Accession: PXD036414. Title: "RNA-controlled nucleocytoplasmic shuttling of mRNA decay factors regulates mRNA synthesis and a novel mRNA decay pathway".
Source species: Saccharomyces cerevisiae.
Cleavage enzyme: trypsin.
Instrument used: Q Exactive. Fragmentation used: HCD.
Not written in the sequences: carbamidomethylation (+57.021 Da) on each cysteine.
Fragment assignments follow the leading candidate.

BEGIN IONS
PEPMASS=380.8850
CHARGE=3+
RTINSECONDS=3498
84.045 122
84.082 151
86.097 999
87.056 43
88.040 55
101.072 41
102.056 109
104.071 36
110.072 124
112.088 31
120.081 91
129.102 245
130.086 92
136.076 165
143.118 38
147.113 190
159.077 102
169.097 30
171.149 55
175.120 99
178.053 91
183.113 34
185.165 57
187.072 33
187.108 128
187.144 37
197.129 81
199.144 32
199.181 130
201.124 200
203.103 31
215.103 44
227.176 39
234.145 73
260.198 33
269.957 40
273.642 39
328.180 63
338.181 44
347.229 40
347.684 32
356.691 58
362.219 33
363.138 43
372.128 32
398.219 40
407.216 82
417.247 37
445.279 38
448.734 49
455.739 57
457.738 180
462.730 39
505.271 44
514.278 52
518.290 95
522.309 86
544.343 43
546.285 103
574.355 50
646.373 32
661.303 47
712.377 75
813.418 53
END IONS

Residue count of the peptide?
10 residues long.

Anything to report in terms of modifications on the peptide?
Nope.

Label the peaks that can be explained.
y1 +R (175.120); y3 +IE (417.247); y4 +T (518.290); y5++ +H (328.180); y6 +G (712.377); y6++ (356.691); y7 +T (813.418); y7++ (407.216); y8++ +T (457.738); y9++ +L (514.278); b2 +IL (227.176); y6-H2O++ (347.684); y8-H2O++ (448.734); y9-H2O++ (505.271); a2 (199.181); TG internal (159.077); TT internal (203.103); immonium E-H2O (84.045); immonium L/I (86.097); immonium E (102.056); immonium H (110.072); immonium R-NH3 (112.088)

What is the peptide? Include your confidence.
ILTTGHTIER
Confidence in the match: 99%
Runners-up: nothing close

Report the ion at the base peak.
m/z 86.097 represents immonium L/I, namely the immonium ion of leucine or isoleucine.